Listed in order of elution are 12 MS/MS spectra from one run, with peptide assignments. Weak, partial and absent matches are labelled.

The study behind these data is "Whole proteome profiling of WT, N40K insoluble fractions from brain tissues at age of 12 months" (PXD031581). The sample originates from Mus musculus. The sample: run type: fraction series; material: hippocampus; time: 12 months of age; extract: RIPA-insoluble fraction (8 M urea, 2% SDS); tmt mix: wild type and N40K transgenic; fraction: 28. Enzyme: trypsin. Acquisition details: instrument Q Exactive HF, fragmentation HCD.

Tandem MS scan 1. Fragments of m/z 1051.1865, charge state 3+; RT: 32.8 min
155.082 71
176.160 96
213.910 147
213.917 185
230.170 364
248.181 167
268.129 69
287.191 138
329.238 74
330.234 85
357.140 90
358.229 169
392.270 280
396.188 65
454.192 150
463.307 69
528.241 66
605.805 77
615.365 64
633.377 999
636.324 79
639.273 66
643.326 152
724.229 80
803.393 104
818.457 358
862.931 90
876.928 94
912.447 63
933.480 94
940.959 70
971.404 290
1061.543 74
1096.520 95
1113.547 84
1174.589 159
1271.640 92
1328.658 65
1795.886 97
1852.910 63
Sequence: [TMT6plex]-GAP[Oxidation]GDRGEAGPP[Oxidation]GPAGFAGP[Oxidation]P[Oxidation]GADGQP[Oxidation]GAK[TMT6plex]
Probability: 35%
Annotated peaks: 230.170: cleaved tag, 268.129: int(GPP[Oxidation]), 287.191: b1, 330.234: a2, 357.140: int(AP[Oxidation]GD), 358.229: b2, 396.188: int(P[Oxidation]GPAG), 605.805: b11(2+), 636.324: y11(2+), 643.326: b5, 803.393: b16(2+), 876.928: b17(2+), 912.447: b18(2+), 940.959: b19(2+), 1096.520: b10-NH3, 1113.547: b10, 1271.640: y11, 1328.658: y12

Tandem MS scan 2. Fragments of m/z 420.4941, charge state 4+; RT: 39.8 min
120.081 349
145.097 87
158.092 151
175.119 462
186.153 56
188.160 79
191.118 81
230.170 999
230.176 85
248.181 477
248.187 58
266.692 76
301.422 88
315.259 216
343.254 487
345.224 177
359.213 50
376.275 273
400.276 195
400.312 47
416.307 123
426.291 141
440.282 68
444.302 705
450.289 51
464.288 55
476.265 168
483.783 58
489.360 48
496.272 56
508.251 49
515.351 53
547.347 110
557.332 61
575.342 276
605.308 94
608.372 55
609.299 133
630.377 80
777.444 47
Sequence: [TMT6plex]-LTMHTAFDRK[TMT6plex] via the M+1 peak
Probability: 99%
Molecular formula: C69[13C]8H126N18[15N]2O19S
Matched intensity: 59%
Annotated peaks: 120.081: F immonium, 230.170: cleaved tag, 266.692: y2(2+), 315.259: a1, 343.254: b1, 376.275: y1, 416.307: a2, 426.291: b2-H2O, 444.302: b2, 483.783: y6(2+), 515.351: y2-NH3, 547.347: a3, 557.332: b3-H2O, 575.342: b3, 630.377: y3-NH3, 777.444: y4-NH3

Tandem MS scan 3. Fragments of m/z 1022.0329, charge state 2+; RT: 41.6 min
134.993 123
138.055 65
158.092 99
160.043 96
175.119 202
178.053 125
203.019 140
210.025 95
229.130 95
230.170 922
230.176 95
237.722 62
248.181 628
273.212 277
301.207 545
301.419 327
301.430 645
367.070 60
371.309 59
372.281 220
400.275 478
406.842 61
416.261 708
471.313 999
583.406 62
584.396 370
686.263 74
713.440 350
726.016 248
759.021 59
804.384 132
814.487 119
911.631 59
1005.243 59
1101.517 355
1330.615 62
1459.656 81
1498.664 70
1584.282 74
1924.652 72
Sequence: [TMT6plex]-AVAIETQPAQ[Deamidated]GESDAVAR
Probability: 95%
Molecular formula: C83[13C]4H144N23[15N]O32
Matched intensity: 64%
Annotated peaks: 158.092: y1-NH3, 175.119: y1, 229.130: y2-NH3, 230.170: cleaved tag, 273.212: a1, 301.207: b1, 372.281: a2, 400.275: b2, 416.261: y4, 471.313: b3, 584.396: b4, 713.440: b5, 804.384: y8, 814.487: b6, 1101.517: y11, 1330.615: y13, 1459.656: y14

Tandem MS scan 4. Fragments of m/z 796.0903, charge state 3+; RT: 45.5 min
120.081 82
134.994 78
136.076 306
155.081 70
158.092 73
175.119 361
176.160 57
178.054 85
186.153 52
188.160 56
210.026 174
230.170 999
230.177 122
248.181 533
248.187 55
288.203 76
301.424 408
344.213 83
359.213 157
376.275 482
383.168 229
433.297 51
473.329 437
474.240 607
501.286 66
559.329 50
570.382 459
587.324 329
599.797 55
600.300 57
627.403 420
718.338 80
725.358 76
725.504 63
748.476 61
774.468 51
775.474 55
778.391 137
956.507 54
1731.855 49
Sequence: [TMT6plex]-EDIPRDQDTPSQFGPPK[TMT6plex] via the M+1 peak
Probability: 99%
Molecular formula: C99[13C]8H167N25[15N]2O34
Matched intensity: 57%
Annotated peaks: 120.081: F immonium, 155.081: int(GP), 230.170: cleaved tag, 359.213: b1, 376.275: y1, 473.329: y2, 474.240: b2, 559.329: a3, 570.382: y3, 587.324: b3, 599.797: b8(2+), 600.300: b8(2+) iso1, 627.403: y4, 774.468: y5, 775.474: y5 iso1, 956.507: y15(2+)

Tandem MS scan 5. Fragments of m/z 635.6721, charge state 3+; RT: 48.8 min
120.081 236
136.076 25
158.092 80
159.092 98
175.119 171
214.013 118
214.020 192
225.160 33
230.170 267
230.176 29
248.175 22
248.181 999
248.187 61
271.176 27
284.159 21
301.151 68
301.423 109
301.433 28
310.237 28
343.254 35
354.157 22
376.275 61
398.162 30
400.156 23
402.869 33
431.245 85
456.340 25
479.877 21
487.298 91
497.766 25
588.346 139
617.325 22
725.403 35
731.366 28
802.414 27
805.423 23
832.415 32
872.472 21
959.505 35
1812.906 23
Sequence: [TMT6plex]-NSWNTISFHTGAALR via the M+1 peak
Probability: 99%
Molecular formula: C82[13C]4H131N24[15N]O24
Matched intensity: 42%
Annotated peaks: 120.081: F immonium, 158.092: y1-NH3, 159.092: W immonium, 175.119: y1, 230.170: cleaved tag, 271.176: y2-NH3, 301.151: int(TGAA), 431.245: b2, 487.298: y5, 588.346: y6, 617.325: b3, 725.403: y7, 731.366: b4, 832.415: b5, 872.472: y8, 959.505: y9

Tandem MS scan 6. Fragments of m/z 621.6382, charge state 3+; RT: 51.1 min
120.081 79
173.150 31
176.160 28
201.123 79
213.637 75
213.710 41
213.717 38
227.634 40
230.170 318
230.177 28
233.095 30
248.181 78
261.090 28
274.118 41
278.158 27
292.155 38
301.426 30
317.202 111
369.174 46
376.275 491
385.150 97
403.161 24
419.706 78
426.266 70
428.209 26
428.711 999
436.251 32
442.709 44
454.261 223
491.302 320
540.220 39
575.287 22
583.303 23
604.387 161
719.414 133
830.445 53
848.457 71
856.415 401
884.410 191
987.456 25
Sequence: [TMT6plex]-SHEN[Ammonia-loss]GFMEDLDK[TMT6plex]
Probability: 75%
Annotated peaks: 120.081: F immonium, 227.634: b2(2+), 230.170: cleaved tag, 233.095: int(ME-CO), 261.090: int(ME), 292.155: b3(2+), 317.202: b1, 369.174: b5(2+), 376.275: y1, 426.266: a2, 436.251: b2-H2O, 442.709: b6(2+), 454.261: b2, 491.302: y2, 583.303: b3, 604.387: y3, 719.414: y4, 830.445: y5-H2O, 848.457: y5, 856.415: a6, 884.410: b6

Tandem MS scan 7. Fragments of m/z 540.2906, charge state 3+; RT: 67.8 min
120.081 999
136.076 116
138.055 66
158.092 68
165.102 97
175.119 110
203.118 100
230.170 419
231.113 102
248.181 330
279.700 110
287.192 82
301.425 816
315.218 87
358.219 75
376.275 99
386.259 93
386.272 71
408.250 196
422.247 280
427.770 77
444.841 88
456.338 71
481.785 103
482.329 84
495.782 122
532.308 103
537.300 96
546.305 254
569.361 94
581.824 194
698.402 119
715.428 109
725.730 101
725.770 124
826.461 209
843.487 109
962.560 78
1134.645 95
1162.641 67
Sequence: [TMT6plex]-RISEQFSAM[Oxidation]FR via the M+2 peak
Probability: 99%
Molecular formula: C68[13C]4H114N19[15N]O20S
Matched intensity: 43%
Annotated peaks: 120.081: F immonium, 158.092: y1-NH3, 175.119: y1, 230.170: cleaved tag, 358.219: b4(2+), 386.272: b1, 422.247: b5(2+), 482.329: b2-NH3, 495.782: b6(2+), 569.361: b3-NH3, 698.402: b4-NH3, 715.428: b4, 826.461: b5-NH3, 843.487: b5

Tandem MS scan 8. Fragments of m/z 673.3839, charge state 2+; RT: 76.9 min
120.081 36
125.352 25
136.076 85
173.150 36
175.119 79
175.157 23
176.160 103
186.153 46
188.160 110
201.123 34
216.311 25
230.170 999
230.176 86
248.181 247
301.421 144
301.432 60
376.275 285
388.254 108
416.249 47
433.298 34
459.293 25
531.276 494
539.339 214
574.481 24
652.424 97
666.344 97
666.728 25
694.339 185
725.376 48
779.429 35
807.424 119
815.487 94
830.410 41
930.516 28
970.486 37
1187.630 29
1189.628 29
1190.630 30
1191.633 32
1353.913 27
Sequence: [TMT6plex]-VS[Phospho]PTLYK[TMT6plex]
Probability: 80%
Annotated peaks: 136.076: Y immonium, 230.170: cleaved tag, 376.275: y1, 539.339: y2, 652.424: y3, 666.344: a4, 694.339: b4, 779.429: a5, 807.424: b5, 970.486: b6

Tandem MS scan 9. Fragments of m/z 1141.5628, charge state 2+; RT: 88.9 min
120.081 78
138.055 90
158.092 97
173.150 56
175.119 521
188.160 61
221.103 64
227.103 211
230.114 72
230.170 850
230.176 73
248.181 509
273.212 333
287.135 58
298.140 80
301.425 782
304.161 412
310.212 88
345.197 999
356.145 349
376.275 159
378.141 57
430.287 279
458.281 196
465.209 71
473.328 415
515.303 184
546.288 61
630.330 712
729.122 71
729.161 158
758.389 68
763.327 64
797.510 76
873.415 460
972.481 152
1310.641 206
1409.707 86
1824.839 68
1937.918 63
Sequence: [TMT6plex]-DLGDQDVSN[Deamidated]SFTQVLEER
Probability: 35%
Other candidates: [TMT6plex]-DLGDQDVSNSFTQ[Deamidated]VLEER - 30%; [TMT6plex]-DLGDQDVSNSFTQVLEER via the M+1 peak - 20%
Annotated peaks under the best match: 120.081: F immonium, 158.092: y1-NH3, 175.119: y1, 230.114: int(TQ), 230.170: cleaved tag, 287.135: y2-NH3, 304.161: y2, 345.197: b1, 430.287: a2, 458.281: b2, 515.303: b3, 546.288: y4, 630.330: b4, 758.389: b5, 873.415: b6, 972.481: b7, 1824.839: y16, 1937.918: y17

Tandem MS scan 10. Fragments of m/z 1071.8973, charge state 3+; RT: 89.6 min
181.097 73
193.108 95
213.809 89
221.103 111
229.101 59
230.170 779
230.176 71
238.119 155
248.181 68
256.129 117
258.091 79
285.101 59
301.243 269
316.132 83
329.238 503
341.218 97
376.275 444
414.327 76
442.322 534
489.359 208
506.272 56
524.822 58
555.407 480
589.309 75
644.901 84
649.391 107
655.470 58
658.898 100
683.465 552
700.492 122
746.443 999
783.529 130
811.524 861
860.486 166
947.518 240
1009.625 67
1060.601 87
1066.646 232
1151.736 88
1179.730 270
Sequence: [TMT6plex]-VIIQQPTGLHMPMSM[Oxidation]NELSNPC[Carbamidomethyl]LK[TMT6plex] via the M+1 peak
Probability: 30%
Other candidates: [TMT6plex]-VIIQQPTGLHM[Oxidation]PMSMNELSNPC[Carbamidomethyl]LK[TMT6plex] via the M+1 peak - 30%; [TMT6plex]-VIIQQPTGLHMPM[Oxidation]SMNELSNPC[Carbamidomethyl]LK[TMT6plex] via the M+1 peak - 30%; [TMT6plex]-VIIQQPTGLHMP[Oxidation]MSMNELSNPC[Carbamidomethyl]LK[TMT6plex] via the M+1 peak - 10%
Annotated peaks under the best match: 229.101: int(MP), 230.170: cleaved tag, 238.119: int(PTG-H2O), 256.129: int(PTG), 258.091: int(PC[Carbamidomethyl]), 301.243: a1, 316.132: int(PMS), 329.238: b1, 376.275: y1, 414.327: a2, 442.322: b2, 489.359: y2, 506.272: int(PTGLH), 555.407: b3, 649.391: y3, 655.470: a4, 658.898: b10(2+), 683.465: b4, 746.443: y4, 783.529: a5, 811.524: b5, 860.486: y5, 947.518: y6, 1009.625: b7, 1060.601: y7, 1066.646: b8, 1151.736: a9, 1179.730: b9

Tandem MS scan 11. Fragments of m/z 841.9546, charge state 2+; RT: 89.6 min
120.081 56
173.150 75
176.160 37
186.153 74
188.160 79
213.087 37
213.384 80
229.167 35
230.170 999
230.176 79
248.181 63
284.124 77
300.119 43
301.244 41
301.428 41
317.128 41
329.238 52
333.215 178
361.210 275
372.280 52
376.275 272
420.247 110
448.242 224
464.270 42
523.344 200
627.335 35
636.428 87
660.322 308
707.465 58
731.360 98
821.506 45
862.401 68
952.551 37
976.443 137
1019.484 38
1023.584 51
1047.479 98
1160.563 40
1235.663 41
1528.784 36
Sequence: [TMT6plex]-MSPDAMNALFK[TMT6plex]
Probability: 99%
Molecular formula: C69[13C]8H125N15[15N]2O20S2
Matched intensity: 82%
Annotated peaks: 120.081: F immonium, 213.087: int(PD), 230.170: cleaved tag, 284.124: int(PDA), 300.119: int(SPD), 317.128: int(AMN), 333.215: a1, 361.210: b1, 376.275: y1, 420.247: a2, 448.242: b2, 523.344: y2, 636.428: y3, 660.322: b4, 707.465: y4, 731.360: b5, 821.506: y5, 862.401: b6, 952.551: y6, 976.443: b7, 1019.484: a8, 1023.584: y7, 1047.479: b8, 1160.563: b9, 1235.663: y9

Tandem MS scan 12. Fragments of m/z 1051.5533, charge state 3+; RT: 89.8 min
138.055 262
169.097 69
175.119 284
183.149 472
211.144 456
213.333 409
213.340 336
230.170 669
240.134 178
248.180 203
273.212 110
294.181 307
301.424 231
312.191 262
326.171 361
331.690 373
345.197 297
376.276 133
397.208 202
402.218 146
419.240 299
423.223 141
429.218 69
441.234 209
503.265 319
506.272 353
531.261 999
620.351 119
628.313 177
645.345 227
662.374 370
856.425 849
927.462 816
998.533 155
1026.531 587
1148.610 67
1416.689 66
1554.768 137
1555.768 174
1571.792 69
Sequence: [TMT6plex]-DGEPIDAVPLTELPAASSGPVQDSRPFR via the M+2 peak
Probability: 90%
Molecular formula: C135[13C]4H221N36[15N]O46
Matched intensity: 79%
Annotated peaks: 169.097: int(PA), 175.119: y1, 183.149: int(PI-CO), 211.144: int(PI), 230.170: cleaved tag, 240.134: int(PAA), 294.181: int(PLT-H2O), 312.191: int(PLT), 326.171: int(PID), 331.690: y5(2+), 345.197: b1, 397.208: int(GEPI), 402.218: b2, 419.240: y3, 441.234: int(PLTE), 503.265: a3, 531.261: b3, 628.313: b4, 645.345: y5-NH3, 662.374: y5, 856.425: b6, 927.462: b7, 998.533: a8, 1026.531: b8, 1554.768: y15-NH3, 1555.768: y15-NH3 iso1, 1571.792: y15